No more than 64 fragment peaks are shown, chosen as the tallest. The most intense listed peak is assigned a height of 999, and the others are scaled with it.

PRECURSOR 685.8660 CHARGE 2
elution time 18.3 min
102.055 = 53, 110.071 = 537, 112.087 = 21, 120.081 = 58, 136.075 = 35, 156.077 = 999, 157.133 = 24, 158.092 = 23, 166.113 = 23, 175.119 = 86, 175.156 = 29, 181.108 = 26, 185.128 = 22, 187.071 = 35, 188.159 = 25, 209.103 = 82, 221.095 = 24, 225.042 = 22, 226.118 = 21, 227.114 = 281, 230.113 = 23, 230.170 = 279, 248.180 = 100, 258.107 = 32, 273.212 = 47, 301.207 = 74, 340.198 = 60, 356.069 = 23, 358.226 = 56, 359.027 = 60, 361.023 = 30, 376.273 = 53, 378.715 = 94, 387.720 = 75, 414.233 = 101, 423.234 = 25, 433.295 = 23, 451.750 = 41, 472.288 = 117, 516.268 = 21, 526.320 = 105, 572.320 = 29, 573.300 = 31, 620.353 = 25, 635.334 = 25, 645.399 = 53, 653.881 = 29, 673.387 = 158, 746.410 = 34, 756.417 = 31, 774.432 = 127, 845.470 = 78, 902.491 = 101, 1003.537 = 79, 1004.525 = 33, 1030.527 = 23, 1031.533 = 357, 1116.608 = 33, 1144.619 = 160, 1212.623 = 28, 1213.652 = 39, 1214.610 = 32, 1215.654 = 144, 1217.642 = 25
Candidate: [TMT6plex]-AGPAFTAGELAH (prob. 0.99)
Formula: C59[13C]4H96N15[15N]O18
Theoretical neutral mass: 1369.7193 Da
Explained intensity: 73%
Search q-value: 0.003
Termini: one end was not made by the enzyme
Assigned peaks:
  156.077 y1
  227.114 y2
  340.198 y3
  301.207 b1
  358.226 b2
  526.320 b4
  673.387 b5
  774.432 b6
  845.470 b7
  902.491 b8
  1031.533 b9
  1144.619 b10
  1215.654 b11
  209.103 y2-H2O
  756.417 b6-H2O
  273.212 a1
  1003.537 a9
  157.133 internal-LA-CO
  185.128 internal-LA
  187.071 internal-GE
  226.118 internal-GPA
  230.113 internal-TAG
  258.107 internal-AGE
  102.055 E immonium
  110.071 H immonium
  120.081 F immonium
  230.170 cleaved tag

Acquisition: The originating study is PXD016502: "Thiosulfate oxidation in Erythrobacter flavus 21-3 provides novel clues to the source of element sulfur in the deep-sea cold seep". Material from Qipengyuania flava was analysed. Cells lysed in 8 M urea with sonication, reduced, alkylated and digested with trypsin; TMT labelled; high-pH reversed-phase fractionation into 18 fractions; nanoLC-MS/MS on a Q Exactive Plus with an EASY-nLC 1000. Experimental condition: strain: 21-3; genome: CP032228; material: cells; genotype: wild type; medium: 2216E marine broth in artificial seawater. Protease used: trypsin. Fragmentation was carried out by HCD, with Q Exactive Plus as the instrument.